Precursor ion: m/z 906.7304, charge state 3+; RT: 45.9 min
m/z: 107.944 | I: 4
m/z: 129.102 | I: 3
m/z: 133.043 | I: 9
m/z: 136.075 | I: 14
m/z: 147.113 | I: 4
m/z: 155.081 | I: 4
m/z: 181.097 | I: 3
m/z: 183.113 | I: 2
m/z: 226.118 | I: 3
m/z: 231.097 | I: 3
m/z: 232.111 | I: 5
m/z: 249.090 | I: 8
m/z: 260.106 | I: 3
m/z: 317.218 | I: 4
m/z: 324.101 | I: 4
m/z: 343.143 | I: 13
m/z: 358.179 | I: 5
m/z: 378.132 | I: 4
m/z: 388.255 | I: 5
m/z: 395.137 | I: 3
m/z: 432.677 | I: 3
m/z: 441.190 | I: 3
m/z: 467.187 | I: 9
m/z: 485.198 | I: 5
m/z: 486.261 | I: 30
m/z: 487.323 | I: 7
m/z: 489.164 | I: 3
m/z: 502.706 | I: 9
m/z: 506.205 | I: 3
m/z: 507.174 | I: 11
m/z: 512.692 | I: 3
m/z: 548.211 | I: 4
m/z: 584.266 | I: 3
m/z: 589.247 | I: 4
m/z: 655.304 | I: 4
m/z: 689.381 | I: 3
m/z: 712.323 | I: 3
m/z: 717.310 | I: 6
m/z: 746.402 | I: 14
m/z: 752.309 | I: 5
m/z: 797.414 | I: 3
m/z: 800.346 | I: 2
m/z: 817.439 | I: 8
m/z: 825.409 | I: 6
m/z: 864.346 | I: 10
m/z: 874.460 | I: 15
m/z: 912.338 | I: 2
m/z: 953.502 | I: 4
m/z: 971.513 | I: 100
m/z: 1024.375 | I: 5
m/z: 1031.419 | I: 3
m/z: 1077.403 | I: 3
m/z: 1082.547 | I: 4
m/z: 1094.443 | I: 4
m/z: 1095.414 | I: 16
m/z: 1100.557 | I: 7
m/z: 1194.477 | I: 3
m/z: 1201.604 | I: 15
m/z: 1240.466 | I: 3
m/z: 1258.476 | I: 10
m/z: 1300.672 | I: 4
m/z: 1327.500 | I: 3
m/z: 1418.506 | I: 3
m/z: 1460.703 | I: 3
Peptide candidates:
1. M(ox)TEEPLM(ox)C(cam)AYC(cam)VTEPGAGSDVAGIK (very strong)
Elemental formula: C112H180N28O42S4
Calculated monoisotopic mass: 2717.1693 Da
Precursor mass error: +0.0 ppm
Intensity explained: 82%
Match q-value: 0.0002
Protein: Medium-chain specific acyl-CoA dehydrogenase, mitochondrial (ACADM, P11310)
Protein positions: 149-173
Observed mass: 2717.169 Da
Residues the ladder does not order: M1-T2, P5-L6, S19-D20, G23-I24
Interpreted peaks: 129.102 [y1-H2O] | 133.043 [imm C(cam)] | 136.075 [imm Y] | 147.113 [y1] | 155.081 [PG internal] | 226.118 [PGA internal] | 231.097 [TE internal] | 232.111 [C(cam)V-CO internal] | 249.090 [b2] | 260.106 [C(cam)V internal] | 317.218 [y3] | 324.101 [YC(cam) internal] | 358.179 [PLM(ox) internal] | 378.132 [b3] | 388.255 [y4] | 395.137 [C(cam)AY internal] | 485.198 [PGAGSD internal] | 486.261 [y11(2+)] | 487.323 [y5] | 489.164 [b4-H2O] | 507.174 [b4] | 589.247 [PLM(ox)C(cam)A internal] | 689.381 [y7] | 717.310 [b6] | 746.402 [y8] | 752.309 [PLM(ox)C(cam)AY internal] | 800.346 [b7-CH4SO] | 817.439 [y9] | 864.346 [b7] | 874.460 [y10] | 953.502 [y11-H2O] | 971.513 [y11] | 1024.375 [b8] | 1031.419 [b9-CH4SO] | 1077.403 [b9-H2O] | 1082.547 [y12-H2O] | 1095.414 [b9] | 1100.557 [y12] | 1194.477 [b10-CH4SO] | 1201.604 [y13] | 1240.466 [b10-H2O] | 1258.476 [b10] | 1300.672 [y14] | 1418.506 [b11] | 1460.703 [y15]

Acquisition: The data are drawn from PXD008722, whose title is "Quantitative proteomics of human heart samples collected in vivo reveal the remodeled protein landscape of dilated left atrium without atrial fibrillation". Sample species: Homo sapiens. Enzymatic digestion was performed using trypsin. MS2 spectra: HCD, acquired on Q Exactive.